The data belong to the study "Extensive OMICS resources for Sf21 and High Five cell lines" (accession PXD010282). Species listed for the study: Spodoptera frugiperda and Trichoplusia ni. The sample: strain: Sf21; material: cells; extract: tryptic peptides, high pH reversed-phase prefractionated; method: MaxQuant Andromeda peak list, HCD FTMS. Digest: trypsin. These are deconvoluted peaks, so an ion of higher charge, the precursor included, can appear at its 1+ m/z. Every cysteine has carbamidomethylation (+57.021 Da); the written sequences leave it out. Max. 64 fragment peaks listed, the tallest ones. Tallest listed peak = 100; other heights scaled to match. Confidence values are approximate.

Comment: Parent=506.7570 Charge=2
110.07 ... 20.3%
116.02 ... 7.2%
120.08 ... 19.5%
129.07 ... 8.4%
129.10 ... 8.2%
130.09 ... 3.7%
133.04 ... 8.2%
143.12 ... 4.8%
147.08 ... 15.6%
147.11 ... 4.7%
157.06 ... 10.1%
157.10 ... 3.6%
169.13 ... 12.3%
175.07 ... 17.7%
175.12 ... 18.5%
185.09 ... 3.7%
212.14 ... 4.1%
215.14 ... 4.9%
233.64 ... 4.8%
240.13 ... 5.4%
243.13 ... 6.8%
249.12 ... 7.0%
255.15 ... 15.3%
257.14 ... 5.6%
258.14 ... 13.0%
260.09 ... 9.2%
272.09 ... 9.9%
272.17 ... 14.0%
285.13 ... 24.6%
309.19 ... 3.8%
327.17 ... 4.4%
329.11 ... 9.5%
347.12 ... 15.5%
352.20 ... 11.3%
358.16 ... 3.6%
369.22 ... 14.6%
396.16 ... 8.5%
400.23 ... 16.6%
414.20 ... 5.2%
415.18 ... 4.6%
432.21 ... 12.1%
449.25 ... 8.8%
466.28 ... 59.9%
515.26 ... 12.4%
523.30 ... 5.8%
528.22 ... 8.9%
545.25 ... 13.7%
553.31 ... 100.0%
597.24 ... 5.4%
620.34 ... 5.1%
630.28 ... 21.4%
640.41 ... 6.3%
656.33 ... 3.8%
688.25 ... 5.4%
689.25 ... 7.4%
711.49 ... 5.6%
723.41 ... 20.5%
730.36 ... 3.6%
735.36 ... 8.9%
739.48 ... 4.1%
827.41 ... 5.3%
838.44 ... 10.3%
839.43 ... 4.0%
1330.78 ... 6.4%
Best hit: SSDGISPPPR (99%)
Modifications: none; Molecular formula: C42H69N13O16; Theoretical neutral mass: 1011.4985 Da
Identified fragments:
110.07 ... 20.3% [n/a]
116.02 ... 7.2% [n/a]
120.08 ... 19.5% [n/a]
129.07 ... 8.4% [n/a]
129.10 ... 8.2% [n/a]
130.09 ... 3.7% [n/a]
133.04 ... 8.2% [n/a]
143.12 ... 4.8% [n/a]
147.08 ... 15.6% [a2+]
147.11 ... 4.7% [n/a]
157.06 ... 10.1% [b2-H2O+]
157.10 ... 3.6% [internal-SP-CO]
169.13 ... 12.3% [n/a]
175.07 ... 17.7% [b2+]
175.12 ... 18.5% [y1+]
185.09 ... 3.7% [internal-SP]
212.14 ... 4.1% [n/a]
215.14 ... 4.9% [n/a]
233.64 ... 4.8% [n/a]
240.13 ... 5.4% [internal-GIS-H2O]
243.13 ... 6.8% [n/a]
249.12 ... 7.0% [n/a]
255.15 ... 15.3% [y2-NH3+]
257.14 ... 5.6% [n/a]
258.14 ... 13.0% [internal-GIS]
260.09 ... 9.2% [internal-SDG]
272.09 ... 9.9% [b3-H2O+]
272.17 ... 14.0% [y2+]
285.13 ... 24.6% [n/a]
309.19 ... 3.8% [n/a]
327.17 ... 4.4% [n/a]
329.11 ... 9.5% [b4-H2O+]
347.12 ... 15.5% [b4+]
352.20 ... 11.3% [y3-NH3+]
358.16 ... 3.6% [n/a]
369.22 ... 14.6% [y3+]
396.16 ... 8.5% [n/a]
400.23 ... 16.6% [n/a]
414.20 ... 5.2% [n/a]
415.18 ... 4.6% [n/a]
432.21 ... 12.1% [n/a]
449.25 ... 8.8% [y4-NH3+]
466.28 ... 59.9% [y4+]
515.26 ... 12.4% [n/a]
523.30 ... 5.8% [n/a]
528.22 ... 8.9% [n/a]
545.25 ... 13.7% [n/a]
553.31 ... 100.0% [y5+]
597.24 ... 5.4% [n/a]
620.34 ... 5.1% [n/a]
630.28 ... 21.4% [n/a]
640.41 ... 6.3% [n/a]
656.33 ... 3.8% [n/a]
688.25 ... 5.4% [n/a]
689.25 ... 7.4% [n/a]
711.49 ... 5.6% [n/a]
723.41 ... 20.5% [y7+]
730.36 ... 3.6% [n/a]
735.36 ... 8.9% [n/a]
739.48 ... 4.1% [n/a]
827.41 ... 5.3% [n/a]
838.44 ... 10.3% [y8+]
839.43 ... 4.0% [n/a]
1330.78 ... 6.4% [n/a]